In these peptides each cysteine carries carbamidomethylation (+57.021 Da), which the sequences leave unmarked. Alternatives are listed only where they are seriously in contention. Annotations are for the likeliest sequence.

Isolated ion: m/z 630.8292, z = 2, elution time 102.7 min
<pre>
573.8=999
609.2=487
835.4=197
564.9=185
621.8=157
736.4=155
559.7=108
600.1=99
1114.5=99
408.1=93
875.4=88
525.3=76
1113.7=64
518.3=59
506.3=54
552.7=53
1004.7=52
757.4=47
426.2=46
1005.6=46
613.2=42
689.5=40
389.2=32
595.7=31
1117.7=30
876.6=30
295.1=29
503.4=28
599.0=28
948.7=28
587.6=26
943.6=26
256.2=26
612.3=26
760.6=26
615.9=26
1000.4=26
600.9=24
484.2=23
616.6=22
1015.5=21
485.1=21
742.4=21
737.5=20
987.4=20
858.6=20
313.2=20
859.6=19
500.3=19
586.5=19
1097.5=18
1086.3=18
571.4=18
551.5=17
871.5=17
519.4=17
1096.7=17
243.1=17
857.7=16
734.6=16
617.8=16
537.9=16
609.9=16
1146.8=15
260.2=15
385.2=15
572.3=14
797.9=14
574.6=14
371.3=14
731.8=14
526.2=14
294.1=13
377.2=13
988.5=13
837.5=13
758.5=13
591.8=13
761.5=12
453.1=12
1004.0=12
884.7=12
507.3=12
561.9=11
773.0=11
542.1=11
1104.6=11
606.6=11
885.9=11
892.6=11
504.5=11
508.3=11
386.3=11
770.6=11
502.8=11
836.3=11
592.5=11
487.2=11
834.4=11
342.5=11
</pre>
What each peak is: 506.3 = y4 | 736.4 = y6 +TE | 835.4 = y7 +V | 573.8 = y10++ +PTL | 426.2 = b4 | 525.3 = b5 +V | 1015.5 = b9 | 1114.5 = b10 +V | 564.9 = y10-H2O++ | 295.1 = b3-H2O | 408.1 = b4-H2O | 621.8 = precursor-H2O++ | 526.2 = b5 13C | 836.3 = y7 13C
Proposed sequence: [+43.0058]-APTLVTEEMVK 90%
Monoisotopic mass: 1259.6431 Da
Error: +0.6 ppm
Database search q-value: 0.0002
Organism: Bacillus subtilis
Neutral mass: 1259.644 Da

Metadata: The analysed material came from Bacillus subtilis subsp. subtilis str. 168. Conditions of this sample: strain: 168 trp+; material: cells; extract: Lys-C digest; method: LTQ Orbitrap Elite, CID. Peptides were fragmented with CID. Fragment tolerance: 0.5 m/z.